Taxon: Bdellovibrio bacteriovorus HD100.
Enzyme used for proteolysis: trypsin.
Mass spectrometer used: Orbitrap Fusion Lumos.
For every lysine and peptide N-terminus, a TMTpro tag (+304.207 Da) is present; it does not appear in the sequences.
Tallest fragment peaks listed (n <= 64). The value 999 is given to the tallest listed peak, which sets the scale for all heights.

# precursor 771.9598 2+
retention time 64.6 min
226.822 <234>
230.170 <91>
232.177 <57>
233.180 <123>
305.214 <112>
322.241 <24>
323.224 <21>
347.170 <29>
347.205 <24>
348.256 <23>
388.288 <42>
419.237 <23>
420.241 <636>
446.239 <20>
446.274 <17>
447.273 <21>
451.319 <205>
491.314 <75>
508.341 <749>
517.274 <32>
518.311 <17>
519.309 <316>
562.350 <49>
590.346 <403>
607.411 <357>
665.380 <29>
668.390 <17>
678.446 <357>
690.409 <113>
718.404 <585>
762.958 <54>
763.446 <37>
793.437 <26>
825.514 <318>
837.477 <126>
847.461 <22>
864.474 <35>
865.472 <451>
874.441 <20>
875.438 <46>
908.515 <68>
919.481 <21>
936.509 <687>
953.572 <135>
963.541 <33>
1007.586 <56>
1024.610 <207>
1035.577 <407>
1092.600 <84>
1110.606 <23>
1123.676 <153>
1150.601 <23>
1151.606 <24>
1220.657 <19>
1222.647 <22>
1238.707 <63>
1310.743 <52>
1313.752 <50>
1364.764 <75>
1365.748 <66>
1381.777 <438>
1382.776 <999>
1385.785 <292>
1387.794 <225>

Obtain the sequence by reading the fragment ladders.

The neutral mass is 1541.905 Da for the 2+ precursor at m/z 771.9598.

y ladder, starting at 19.018 for water plus a proton, read from the C-terminus:
y1 451.319: +432.301 = K(+304.21)
y2 508.341: +57.022 = G
y3 607.411: +99.070 = V
y4 678.446: +71.035 = A
y5 825.514: +147.068 = F
y6 953.572: +128.058 = Q
y7 1024.610: +71.038 = A
y8 1123.676: +99.066 = V
From the last y ion to the whole peptide (MH+): 419.24 = D with the terminal +304.21

Stepping through the b ions from the N-terminus, beginning from a proton (1.007):
b1 420.241: +419.234 = D with the terminal +304.21
b2 519.309: +99.068 = V
b3 590.346: +71.037 = A
b4 718.404: +128.058 = Q
b5 865.472: +147.068 = F
b6 936.509: +71.037 = A
b7 1035.577: +99.068 = V
b8 1092.600: +57.023 = G
From the last b ion to the whole peptide (MH+ - H2O): 432.30 = K(+304.21)

The matching peptide is DVAQFAVGK; 1541.906 Da is its calculated mass.

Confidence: near certain, 99%
Assigned peaks: 508.341 = y_2 | 936.509 = b_6 | 420.241 = b_1 | 718.404 = b_4 | 865.472 = b_5 | 1035.577 = b_7 | 590.346 = b_3 | 607.411 = y_3 | 678.446 = y_4 | 825.514 = y_5 | 519.309 = b_2 | 1024.610 = y_7 | 451.319 = y_1 | 1123.676 = y_8 | 953.572 = y_6 | 837.477 = a_5 | 690.409 = a_4 | 305.214 = whole tag | 1092.600 = b_8 | 491.314 = a_2 | 908.515 = a_6 | 1007.586 = y_7-NH3 | 762.958 = precursor-H2O++ | 763.446 = precursor-NH3++ | 347.170 = int. AQF | 847.461 = b_5-H2O | 919.481 = b_6-NH3 | 446.239 = int. VAQF